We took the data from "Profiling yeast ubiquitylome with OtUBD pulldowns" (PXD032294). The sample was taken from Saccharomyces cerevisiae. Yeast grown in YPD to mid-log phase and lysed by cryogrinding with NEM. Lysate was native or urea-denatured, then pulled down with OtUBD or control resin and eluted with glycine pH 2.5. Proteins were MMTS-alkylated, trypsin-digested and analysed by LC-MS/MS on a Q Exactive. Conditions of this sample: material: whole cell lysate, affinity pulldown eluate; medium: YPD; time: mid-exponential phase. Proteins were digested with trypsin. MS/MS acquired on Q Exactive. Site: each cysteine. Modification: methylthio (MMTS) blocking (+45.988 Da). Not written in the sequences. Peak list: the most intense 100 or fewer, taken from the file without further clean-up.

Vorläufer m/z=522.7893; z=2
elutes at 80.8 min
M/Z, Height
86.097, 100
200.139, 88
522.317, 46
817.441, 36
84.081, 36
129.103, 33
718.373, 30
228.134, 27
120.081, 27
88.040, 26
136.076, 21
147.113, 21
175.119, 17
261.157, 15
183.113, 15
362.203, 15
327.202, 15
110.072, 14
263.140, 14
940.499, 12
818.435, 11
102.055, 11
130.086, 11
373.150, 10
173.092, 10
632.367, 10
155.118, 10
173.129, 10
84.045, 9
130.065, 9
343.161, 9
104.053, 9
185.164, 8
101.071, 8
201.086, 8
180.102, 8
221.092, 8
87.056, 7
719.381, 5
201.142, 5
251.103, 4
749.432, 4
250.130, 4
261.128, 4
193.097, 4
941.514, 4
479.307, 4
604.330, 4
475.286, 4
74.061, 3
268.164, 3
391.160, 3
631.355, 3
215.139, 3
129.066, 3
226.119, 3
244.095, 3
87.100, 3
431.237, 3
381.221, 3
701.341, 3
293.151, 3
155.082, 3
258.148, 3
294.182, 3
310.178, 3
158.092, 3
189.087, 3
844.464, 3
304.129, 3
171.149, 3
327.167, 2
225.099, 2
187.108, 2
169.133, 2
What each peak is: y1 +K 147.113; y2 +N 261.157; y3 +T 362.203; y4 +I 475.286; y5 +E 604.330; y6 +N 718.373; y7 +V 817.441; b2 +NL 228.134; b3 +V 327.202; y1-18 129.103; y1-17 130.086; y6-17 701.341; b3-17 310.178; a1 87.056; a2 200.139; int(IT) 215.139; int(NE) 244.095; int(VNE) 343.161; imm(T) 74.061; imm(E-18) 84.045; imm(K-17) 84.081; imm(L/I) 86.097; imm(E) 102.055; imm(L/I)+i 87.100; a2+i 201.142; y6+i 719.381
Proposed peptide: NLVNEITNK, very strong, 99%
Modifications: none | Calculated monoisotopic mass: 1043.5611 Da | Explained intensity: 56% | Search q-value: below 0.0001 | Protein match: Exportin-T (LOS1, P33418) | Protein positions: 626-634 | Organism: Saccharomyces cerevisiae | Order not shown by the fragments: N1-L2